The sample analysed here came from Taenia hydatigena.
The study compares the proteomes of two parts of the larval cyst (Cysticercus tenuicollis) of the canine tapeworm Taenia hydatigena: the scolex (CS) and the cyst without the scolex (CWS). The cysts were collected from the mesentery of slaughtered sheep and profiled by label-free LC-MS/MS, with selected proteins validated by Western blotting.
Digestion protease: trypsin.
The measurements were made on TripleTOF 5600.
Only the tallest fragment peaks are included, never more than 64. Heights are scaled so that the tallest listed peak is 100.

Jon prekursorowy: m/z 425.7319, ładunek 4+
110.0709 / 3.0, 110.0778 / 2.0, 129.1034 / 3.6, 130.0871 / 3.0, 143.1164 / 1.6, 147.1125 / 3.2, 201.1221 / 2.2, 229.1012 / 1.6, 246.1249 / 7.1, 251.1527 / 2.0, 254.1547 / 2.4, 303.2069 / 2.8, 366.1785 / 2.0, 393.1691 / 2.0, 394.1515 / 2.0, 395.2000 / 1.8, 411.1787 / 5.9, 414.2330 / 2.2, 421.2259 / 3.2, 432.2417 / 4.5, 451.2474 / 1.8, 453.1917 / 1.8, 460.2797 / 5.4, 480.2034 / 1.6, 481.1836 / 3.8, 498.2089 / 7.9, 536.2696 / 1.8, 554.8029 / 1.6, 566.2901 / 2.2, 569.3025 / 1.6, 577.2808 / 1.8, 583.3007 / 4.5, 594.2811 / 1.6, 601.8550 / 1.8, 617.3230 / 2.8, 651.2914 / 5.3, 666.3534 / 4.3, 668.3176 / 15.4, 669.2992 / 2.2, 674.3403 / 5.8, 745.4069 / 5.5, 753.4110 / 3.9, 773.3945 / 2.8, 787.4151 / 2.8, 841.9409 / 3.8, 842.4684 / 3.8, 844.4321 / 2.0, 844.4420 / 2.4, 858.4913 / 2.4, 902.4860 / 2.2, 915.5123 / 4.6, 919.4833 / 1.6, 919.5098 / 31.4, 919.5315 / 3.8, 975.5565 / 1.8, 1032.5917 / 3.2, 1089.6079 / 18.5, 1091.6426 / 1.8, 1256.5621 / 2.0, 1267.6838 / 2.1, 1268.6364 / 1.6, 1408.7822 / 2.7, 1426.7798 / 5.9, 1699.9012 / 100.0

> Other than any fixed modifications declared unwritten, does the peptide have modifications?
Yes, carbamidomethylation on C1.

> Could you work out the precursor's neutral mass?
Subtract 1.00728 from the m/z and multiply the result by 4: 1698.898 Da.

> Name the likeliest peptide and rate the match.
C[Carbamidomethyl]LHSIGLPRPHEGVK - 99%

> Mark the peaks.
- y(1), 147.1125
- y(3), 303.2069
- y(4), 432.2417
- y(5), 569.3025
- y(6), 666.3534
- y(8), 919.5098
- y(9), 1032.5917
- y(10), 1089.6079
- y(11)++, 601.8550
- y(13), 1426.7798
- b(3), 411.1787
- b(4), 498.2089
- b(6), 668.3176
- y(1)-H2O, 129.1034
- y(1)-NH3, 130.0871
- y(4)-H2O, 414.2330
- y(8)-NH3, 902.4860
- y(8)-H2O++, 451.2474
- y(13)-H2O, 1408.7822
- b(3)-H2O, 393.1691
- b(4)-H2O, 480.2034
- a(2), 246.1249
- precursor-H2O++++, 421.2259
- precursor, 1699.9012
- internal HSIG, 395.2000
- H immonium, 110.0709

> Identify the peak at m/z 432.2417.
At m/z 432.2417 the ion is y(4), which denotes the last 4 residues (EGVK), charge 1+.

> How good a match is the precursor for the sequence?
A theoretical m/z of 425.7320 puts the error at -0.2 ppm.